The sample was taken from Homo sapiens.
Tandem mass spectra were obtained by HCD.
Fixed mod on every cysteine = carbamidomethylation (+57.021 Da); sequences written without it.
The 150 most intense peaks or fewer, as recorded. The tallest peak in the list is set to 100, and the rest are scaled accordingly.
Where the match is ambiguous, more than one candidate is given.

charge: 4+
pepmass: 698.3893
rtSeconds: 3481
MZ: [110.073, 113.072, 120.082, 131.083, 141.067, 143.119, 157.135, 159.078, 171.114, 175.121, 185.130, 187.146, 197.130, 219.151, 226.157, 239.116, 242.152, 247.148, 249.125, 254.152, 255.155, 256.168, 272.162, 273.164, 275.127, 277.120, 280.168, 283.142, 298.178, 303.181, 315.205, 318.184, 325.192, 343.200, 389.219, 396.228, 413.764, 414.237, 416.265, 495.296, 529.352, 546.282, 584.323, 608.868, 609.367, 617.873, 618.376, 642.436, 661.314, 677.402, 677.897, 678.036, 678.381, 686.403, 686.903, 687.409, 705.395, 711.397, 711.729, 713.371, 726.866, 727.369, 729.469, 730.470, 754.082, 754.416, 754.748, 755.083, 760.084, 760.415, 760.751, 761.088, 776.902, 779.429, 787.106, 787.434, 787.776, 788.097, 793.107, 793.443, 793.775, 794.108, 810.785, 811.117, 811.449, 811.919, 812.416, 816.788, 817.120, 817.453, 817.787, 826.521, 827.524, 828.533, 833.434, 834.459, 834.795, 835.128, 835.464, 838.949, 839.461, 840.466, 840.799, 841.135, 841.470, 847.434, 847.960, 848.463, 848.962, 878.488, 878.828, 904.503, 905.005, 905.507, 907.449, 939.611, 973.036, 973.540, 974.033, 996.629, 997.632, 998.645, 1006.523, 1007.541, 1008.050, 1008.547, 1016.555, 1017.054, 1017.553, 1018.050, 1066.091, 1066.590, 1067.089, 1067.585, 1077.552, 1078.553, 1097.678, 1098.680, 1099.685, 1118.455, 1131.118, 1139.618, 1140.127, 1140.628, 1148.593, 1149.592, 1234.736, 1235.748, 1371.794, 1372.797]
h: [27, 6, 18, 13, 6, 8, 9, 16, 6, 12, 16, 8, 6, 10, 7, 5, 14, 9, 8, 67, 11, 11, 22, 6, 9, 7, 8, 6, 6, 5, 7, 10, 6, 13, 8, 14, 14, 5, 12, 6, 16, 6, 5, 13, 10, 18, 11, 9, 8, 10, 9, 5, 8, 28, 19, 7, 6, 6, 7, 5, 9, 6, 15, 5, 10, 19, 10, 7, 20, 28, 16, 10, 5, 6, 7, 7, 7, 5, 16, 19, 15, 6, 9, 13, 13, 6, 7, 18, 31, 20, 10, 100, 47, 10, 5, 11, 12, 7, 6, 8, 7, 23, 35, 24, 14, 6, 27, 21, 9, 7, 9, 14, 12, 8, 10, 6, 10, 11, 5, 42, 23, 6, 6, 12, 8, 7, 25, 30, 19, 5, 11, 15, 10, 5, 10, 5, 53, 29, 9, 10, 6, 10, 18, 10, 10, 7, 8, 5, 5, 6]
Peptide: GTLAAVFVSHLHADHHTGLPSILLQR (confidence 99%)
Modified residues: none
Calculated monoisotopic mass: 2789.5089 Da
Precursor mass error: +6.9 ppm
Backbone bonds with an ion: 23 of 25
Organism: Homo sapiens
Neutral mass: 2789.528 Da
Residues whose order the peaks leave open: G1-T2, A13-D14
Peak labels: 110.073 -> Imm-H; 120.082 -> Imm-F; 131.083 -> a2; 141.067 -> b2-H2O; 143.119 -> int. AV-CO; 157.135 -> int. LA-CO; 159.078 -> b2; 171.114 -> int. AV; 175.121 -> y1; 185.130 -> int. LA; 219.151 -> int. VF-CO; 239.116 -> int. HT; 242.152 -> int. LQ; 247.148 -> int. VF; 254.152 -> b3-H2O; 255.155 -> b3-H2O M+1; 256.168 -> int. LAA; 272.162 -> b3; 273.164 -> b3 M+1; 275.127 -> int. HH; 280.168 -> int. LPS-H2O; 298.178 -> int. LPS; 303.181 -> y2; 315.205 -> a4; 318.184 -> int. AVF; 325.192 -> b4-H2O; 343.200 -> b4; 389.219 -> int. AAVF; 396.228 -> b5-H2O; 413.764 -> y7++; 414.237 -> b5; 416.265 -> y3; 495.296 -> b6-H2O; 529.352 -> y4; 608.868 -> y11-H2O++; 609.367 -> y11-H2O++ M+1; 617.873 -> y11++; 618.376 -> y11++ M+1; 642.436 -> y5; 677.402 -> y12-H2O++; 677.897 -> y12-H2O++ M+1; 678.036 -> y18+++; 686.403 -> y12++; 686.903 -> y12++ M+1; 687.409 -> y12++ M+2; 729.469 -> y6; 730.470 -> y6 M+1; 760.084 -> y20+++; 760.415 -> y20+++ M+1; 760.751 -> y20+++ M+2; 761.088 -> y20+++ M+3; 779.429 -> y14++; 793.107 -> y21+++; 793.443 -> y21+++ M+1; 793.775 -> y21+++ M+2; 794.108 -> y21+++ M+3; 816.788 -> y22+++; 817.120 -> y22+++ M+1; 817.453 -> y22+++ M+2; 817.787 -> y22+++ M+3; 826.521 -> y7; 827.524 -> y7 M+1; 828.533 -> y7 M+2; 840.466 -> y23+++; 840.799 -> y23+++ M+1; 841.135 -> y23+++ M+2; 841.470 -> y23+++ M+3; 847.434 -> b16++; 847.960 -> y15++; 848.463 -> y15++ M+1; 848.962 -> y15++ M+2; 904.503 -> y16++; 905.005 -> y16++ M+1; 905.507 -> y16++ M+2; 939.611 -> y8; 973.036 -> y17++; 973.540 -> y17++ M+1; 996.629 -> y9; 997.632 -> y9 M+1; 1007.541 -> y18-H2O++; 1008.050 -> y18-H2O++ M+1; 1008.547 -> y18-H2O++ M+2; 1016.555 -> y18++; 1017.054 -> y18++ M+1; 1017.553 -> y18++ M+2; 1018.050 -> y18++ M+3; 1066.091 -> y19++; 1066.590 -> y19++ M+1; 1067.089 -> y19++ M+2; 1067.585 -> y19++ M+3; 1097.678 -> y10; 1098.680 -> y10 M+1; 1099.685 -> y10 M+2; 1131.118 -> y20-NH3++; 1139.618 -> y20++; 1140.127 -> y20++ M+1; 1140.628 -> y20++ M+2; 1234.736 -> y11; 1235.748 -> y11 M+1; 1371.794 -> y12; 1372.797 -> y12 M+1